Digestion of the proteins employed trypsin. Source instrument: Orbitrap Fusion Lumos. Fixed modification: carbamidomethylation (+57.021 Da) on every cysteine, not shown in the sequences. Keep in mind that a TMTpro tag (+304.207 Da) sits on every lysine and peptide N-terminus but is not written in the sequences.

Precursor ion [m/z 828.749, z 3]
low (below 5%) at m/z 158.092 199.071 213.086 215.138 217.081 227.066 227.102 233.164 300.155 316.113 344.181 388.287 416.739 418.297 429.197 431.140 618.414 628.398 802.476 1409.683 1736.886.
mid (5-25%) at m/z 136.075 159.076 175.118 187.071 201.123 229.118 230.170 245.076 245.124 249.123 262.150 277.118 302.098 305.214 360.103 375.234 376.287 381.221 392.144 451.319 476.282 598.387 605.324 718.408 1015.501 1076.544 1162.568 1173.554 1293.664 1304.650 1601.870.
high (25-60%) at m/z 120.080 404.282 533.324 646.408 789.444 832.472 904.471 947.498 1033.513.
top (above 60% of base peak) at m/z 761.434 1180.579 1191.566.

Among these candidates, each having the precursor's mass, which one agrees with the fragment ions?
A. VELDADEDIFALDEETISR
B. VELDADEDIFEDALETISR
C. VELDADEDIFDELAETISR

Answer B: VELDADEDIFEDALETISR.

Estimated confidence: near certain
Interpreted peaks:
ion	m/z
y(1) +R	175.118
y(2) +S	262.150
y(3) +I	375.234
y(4) +T	476.282
y(5) +E	605.324
y(6) +L	718.408
y(7) +A	789.444
y(8) +D	904.471
y(9) +E	1033.513
y(10) +F	1180.579
y(11) +I	1293.664
b(1) +V	404.282
b(2) +E	533.324
b(3) +L	646.408
b(4) +D	761.434
b(5) +A	832.472
b(6) +D	947.498
b(7) +E	1076.544
b(8) +D	1191.566
b(9) +I	1304.650
y(1)-NH3	158.092
y(2)-NH3	245.124
y(9)-H2O	1015.501
y(10)-H2O	1162.568
b(3)-H2O	628.398
b(8)-H2O	1173.554
a(1)	376.287
a(3)	618.414
int(DA-CO)	159.076
int(DA)	187.071
int(IS)	201.123
int(TI)	215.138
int(DE-CO)	217.081
int(DE-H2O)	227.066
int(LD)	229.118
int(DE)	245.076
int(FE-CO)	249.123
int(FE)	277.118
int(LDA)	300.155
int(DAD)	302.098
int(ADE)	316.113
int(LET)	344.181
int(DED)	360.103
int(FED)	392.144
int(ELDA)	429.197
int(DADE)	431.140
immonium F	120.080
intact tag	305.214